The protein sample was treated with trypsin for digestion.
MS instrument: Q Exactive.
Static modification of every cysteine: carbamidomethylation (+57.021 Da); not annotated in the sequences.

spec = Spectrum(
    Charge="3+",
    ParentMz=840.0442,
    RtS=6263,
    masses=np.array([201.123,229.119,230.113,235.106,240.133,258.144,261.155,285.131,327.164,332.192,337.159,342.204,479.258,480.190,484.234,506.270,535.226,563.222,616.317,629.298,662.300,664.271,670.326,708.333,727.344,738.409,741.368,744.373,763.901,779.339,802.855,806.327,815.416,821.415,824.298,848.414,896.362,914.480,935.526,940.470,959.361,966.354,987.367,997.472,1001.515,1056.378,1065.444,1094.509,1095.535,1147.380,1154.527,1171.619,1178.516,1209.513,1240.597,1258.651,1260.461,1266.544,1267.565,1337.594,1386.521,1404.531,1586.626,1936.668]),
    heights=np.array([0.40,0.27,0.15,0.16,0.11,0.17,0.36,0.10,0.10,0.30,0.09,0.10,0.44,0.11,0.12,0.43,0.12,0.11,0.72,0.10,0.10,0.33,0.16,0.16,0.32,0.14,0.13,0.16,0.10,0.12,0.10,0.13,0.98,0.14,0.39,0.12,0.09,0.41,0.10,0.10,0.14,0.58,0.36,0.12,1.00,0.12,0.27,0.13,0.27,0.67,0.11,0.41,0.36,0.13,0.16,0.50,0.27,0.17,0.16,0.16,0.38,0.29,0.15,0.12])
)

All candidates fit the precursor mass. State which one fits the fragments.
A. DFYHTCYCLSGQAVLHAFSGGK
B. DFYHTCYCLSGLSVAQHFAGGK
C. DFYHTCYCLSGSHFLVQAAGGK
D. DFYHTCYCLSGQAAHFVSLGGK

Best fit: B
Matching the b and y ions to the spectrum gives 10 for A, 18 for B, 11 for C and 10 for D.

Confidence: firm
Peak labels:
  201.123 internal-LS
  235.106 a2
  240.133 y5(2+)
  258.144 internal-LSG
  261.155 y3
  285.131 internal-HF
  332.192 y4
  337.159 internal-AQH
  479.258 y5
  535.226 a4
  563.222 b4
  616.317 y6
  664.271 b5
  727.344 y7-NH3
  744.373 y7
  815.416 y8
  824.298 b6
  914.480 y9
  959.361 a7
  987.367 b7
  1001.515 y10
  1147.380 b8
  1171.619 y12
  1258.651 y13
  1260.461 b9
  1386.521 b11-H2O
  1404.531 b11
  1586.626 b13-H2O